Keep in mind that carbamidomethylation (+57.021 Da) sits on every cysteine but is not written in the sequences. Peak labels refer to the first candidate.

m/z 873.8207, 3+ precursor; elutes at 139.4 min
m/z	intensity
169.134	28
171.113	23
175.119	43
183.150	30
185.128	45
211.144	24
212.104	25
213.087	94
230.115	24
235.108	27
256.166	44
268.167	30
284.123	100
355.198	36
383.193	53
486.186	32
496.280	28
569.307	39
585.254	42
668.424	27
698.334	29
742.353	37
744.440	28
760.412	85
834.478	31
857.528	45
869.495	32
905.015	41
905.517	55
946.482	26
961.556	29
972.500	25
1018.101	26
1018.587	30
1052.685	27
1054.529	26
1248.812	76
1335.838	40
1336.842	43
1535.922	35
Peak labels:
* 1052.685 = y9
* 1248.812 = y11 +PV
* 1335.838 = y12 +S
* 668.424 = y12²⁺
* 1535.922 = y14 +AE
* 869.495 = y16²⁺ +AM
* 905.015 = y17²⁺ +A
* 961.556 = y18²⁺ +L
* 1018.101 = y19²⁺ +L
* 486.186 = b5
* 585.254 = b6 +V
* 698.334 = b7 +L
* 256.166 = LAA internal
* 284.123 = PDA internal
* 383.193 = PDAV internal
* 496.280 = PDAVL internal
* 905.517 = y17²⁺+i
* 1336.842 = y12+i
Candidates, best first:
* SDPDAVLLAAMAESPVLIERPLAIK - probable
Molecular formula: C117H199N29O36S; Calculated monoisotopic mass: 2618.4353 Da; Mass error: +1.9 ppm; Matched intensity: 49%; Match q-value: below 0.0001; Source protein: Arsenate reductase (arsC-1, Q5LPE0); Species: Ruegeria pomeroyi; Observed mass: 2618.440 Da; Stretches of unproven order: S1-A5, A10-M11, A12-E13, P15-V16, L17-K25

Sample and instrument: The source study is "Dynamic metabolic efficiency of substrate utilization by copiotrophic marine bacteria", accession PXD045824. The study covers Alteromonas macleodii and Ruegeria pomeroyi DSS-3. The protease used was trypsin. Run on Orbitrap Fusion.